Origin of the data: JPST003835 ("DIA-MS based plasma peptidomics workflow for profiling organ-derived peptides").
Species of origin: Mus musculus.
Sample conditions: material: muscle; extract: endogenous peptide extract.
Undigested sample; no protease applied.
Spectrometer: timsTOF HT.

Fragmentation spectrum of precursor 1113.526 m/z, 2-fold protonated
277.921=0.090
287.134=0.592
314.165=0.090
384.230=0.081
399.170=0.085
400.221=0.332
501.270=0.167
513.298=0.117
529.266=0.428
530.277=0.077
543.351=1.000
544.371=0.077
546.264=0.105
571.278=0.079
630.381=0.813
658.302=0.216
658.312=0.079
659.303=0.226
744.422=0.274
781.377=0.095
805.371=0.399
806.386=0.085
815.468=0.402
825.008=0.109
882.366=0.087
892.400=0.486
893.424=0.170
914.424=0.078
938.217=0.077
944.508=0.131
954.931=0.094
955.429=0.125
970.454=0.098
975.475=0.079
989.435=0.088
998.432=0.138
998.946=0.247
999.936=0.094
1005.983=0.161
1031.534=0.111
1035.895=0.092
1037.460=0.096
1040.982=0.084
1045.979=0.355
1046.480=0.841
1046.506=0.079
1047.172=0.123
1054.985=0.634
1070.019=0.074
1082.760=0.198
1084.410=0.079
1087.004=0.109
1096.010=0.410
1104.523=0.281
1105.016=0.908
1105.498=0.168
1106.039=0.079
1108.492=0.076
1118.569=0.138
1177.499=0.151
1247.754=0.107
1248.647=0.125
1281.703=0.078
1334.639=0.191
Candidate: SQAIEEFSSESSEANSPKSIV, almost certain, 99%
Elemental formula: C93H148N24O39
Theoretical neutral mass: 2225.0336 Da
Matched intensity: 72%
Bond coverage: 18 of 20
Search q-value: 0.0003
Source protein: Seminal vesicle secretory protein 6 (Svs6, Q64356)
Position in protein: 29-49
Precursor neutral mass: 2225.037 Da
Peak annotations: 287.134 b3, 400.221 b4, 501.270 a5, 529.266 b5, 543.351 y5, 630.381 y6, 658.302 b6, 659.303 y13-NH3^2+, 744.422 y7, 805.371 b7, 815.468 y8, 892.400 b8, 944.508 y9, 954.931 b18^2+, 955.429 b18^2+ isotope, 970.454 y18^2+, 989.435 b19-H2O^2+, 998.432 b19^2+, 1005.983 y19^2+, 1031.534 y10, 1045.979 b20-H2O^2+, 1046.480 b20-NH3^2+, 1054.985 b20^2+, 1070.019 y20^2+, 1104.523 p-H2O^2+, 1105.016 p-NH3^2+, 1108.492 b10, 1118.569 y11, 1177.499 b11-H2O, 1334.639 y13